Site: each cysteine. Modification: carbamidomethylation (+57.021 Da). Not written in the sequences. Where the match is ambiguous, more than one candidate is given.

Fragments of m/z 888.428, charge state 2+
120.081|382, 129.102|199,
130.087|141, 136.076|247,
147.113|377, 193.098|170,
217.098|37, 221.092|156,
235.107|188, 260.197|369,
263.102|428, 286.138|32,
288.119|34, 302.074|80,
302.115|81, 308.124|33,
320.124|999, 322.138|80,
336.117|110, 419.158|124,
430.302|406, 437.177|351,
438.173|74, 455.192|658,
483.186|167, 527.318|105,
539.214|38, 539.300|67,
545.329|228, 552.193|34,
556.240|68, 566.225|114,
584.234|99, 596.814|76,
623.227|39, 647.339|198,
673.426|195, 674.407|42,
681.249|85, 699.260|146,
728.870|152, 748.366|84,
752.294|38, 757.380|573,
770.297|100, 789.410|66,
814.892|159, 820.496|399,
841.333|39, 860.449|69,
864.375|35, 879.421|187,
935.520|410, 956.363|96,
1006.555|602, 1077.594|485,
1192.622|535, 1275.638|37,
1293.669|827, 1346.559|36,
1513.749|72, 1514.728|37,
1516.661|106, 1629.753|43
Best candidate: FDGYTDAADFKDGLLK 99%
Molecular formula: C81H118N18O27
Matched intensity: 91%
Bonds covered: 14 of 15
Protein's organism: Liquorilactobacillus nagelii
Measured neutral mass: 1774.841 Da
Marked peaks:
120.081|382 imm F, 129.102|199 y1-H2O,
130.087|141 y1-NH3, 136.076|247 imm Y,
147.113|377 y1, 193.098|170 internal GY-CO,
217.098|37 ?, 221.092|156 internal GY,
235.107|188 a2, 260.197|369 y2,
263.102|428 b2, 286.138|32 internal DGL,
288.119|34 internal TDA, 302.074|80 ?,
302.115|81 b3-H2O, 308.124|33 ?,
320.124|999 b3, 322.138|80 internal GYT,
336.117|110 internal DGY, 419.158|124 ?,
430.302|406 y4, 437.177|351 ?,
438.173|74 ?, 455.192|658 a4,
483.186|167 b4, 527.318|105 y5-H2O,
539.214|38 ?, 539.300|67 y10++,
545.329|228 y5, 552.193|34 ?,
556.240|68 a5, 566.225|114 b5-H2O,
584.234|99 b5, 596.814|76 y11++,
623.227|39 ?, 647.339|198 y12++,
673.426|195 y6, 674.407|42 ?,
681.249|85 b6-H2O, 699.260|146 b6,
728.870|152 y13++, 748.366|84 ?,
752.294|38 b7-H2O, 757.380|573 y14++,
770.297|100 b7, 789.410|66 ?,
814.892|159 y15++, 820.496|399 y7,
841.333|39 b8, 860.449|69 ?,
864.375|35 ?, 879.421|187 precursor-H2O++,
935.520|410 y8, 956.363|96 b9,
1006.555|602 y9, 1077.594|485 y10,
1192.622|535 y11, 1275.638|37 ?,
1293.669|827 y12, 1346.559|36 b12,
1513.749|72 y14, 1514.728|37 ?,
1516.661|106 b14, 1629.753|43 b15

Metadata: Experimental condition: organism: Liquorilactobacillus hordei; strain: TMW 1.1822; material: whole culture cells; treatment: none (single culture); time: 10 hour; medium: water kefir medium. The proteins had been digested by trypsin. Mass spectrometer Q Exactive HF, fragmentation HCD.